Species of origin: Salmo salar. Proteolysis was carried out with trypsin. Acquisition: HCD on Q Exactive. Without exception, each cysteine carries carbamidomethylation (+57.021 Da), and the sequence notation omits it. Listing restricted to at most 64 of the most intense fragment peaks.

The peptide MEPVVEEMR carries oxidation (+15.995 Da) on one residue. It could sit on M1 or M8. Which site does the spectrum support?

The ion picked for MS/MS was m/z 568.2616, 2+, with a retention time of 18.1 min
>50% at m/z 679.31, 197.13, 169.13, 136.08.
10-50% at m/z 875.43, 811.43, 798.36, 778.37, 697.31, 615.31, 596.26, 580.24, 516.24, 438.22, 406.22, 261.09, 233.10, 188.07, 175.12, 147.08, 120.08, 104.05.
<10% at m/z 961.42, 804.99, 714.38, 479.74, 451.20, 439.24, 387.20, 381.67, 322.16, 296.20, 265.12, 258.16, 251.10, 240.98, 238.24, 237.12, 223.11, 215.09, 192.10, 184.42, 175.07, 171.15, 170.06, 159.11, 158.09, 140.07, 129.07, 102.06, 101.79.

Site assignment: M8 (MEPVVEEM(+15.99)R). The evidence from b2 at 261.09, y7^2 at 438.22 and y5 at 679.31 fits M8 and not M1.

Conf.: 99%
Ion assignments: 102.06 -> E immonium; 104.05 -> M immonium; 158.09 -> y1-17; 175.12 -> y1; 233.10 -> a2; 258.16 -> y2-64; 261.09 -> b2; 296.20 -> internal PVV; 322.16 -> y2; 387.20 -> y3-64; 406.22 -> y7-64^2; 438.22 -> y7^2; 451.20 -> y3; 516.24 -> y4-64; 580.24 -> y4; 615.31 -> y5-64; 679.31 -> y5; 714.38 -> y6-64; 778.37 -> y6; 811.43 -> y7-64; 875.43 -> y7; 961.42 -> b8